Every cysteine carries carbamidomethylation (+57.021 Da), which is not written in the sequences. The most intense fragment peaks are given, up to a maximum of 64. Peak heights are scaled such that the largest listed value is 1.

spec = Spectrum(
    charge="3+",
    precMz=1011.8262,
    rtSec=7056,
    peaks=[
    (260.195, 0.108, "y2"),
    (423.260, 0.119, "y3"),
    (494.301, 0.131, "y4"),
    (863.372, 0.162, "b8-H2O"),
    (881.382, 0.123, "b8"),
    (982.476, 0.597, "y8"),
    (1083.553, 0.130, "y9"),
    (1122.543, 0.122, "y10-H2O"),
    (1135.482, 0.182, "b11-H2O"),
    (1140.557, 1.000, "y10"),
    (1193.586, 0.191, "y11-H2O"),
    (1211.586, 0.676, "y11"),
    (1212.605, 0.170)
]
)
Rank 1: FTSETDSINASILGTDAVAGTPEFDAYIK [0.90]
Mods: none | Formula: C134H205N31O49 | Calculated monoisotopic mass: 3032.4502 Da | Observed mass: 3032.457 Da | Order not fixed by the main ion series: F1-I8, N9-V18, P22-D25, I28-K29

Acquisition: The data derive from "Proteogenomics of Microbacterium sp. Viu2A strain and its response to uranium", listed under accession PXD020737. The sample under study is from Microbacterium sp. Recorded for this sample: strain: Viu2A. The enzyme used for digestion was trypsin. Instrument: Q Exactive HF.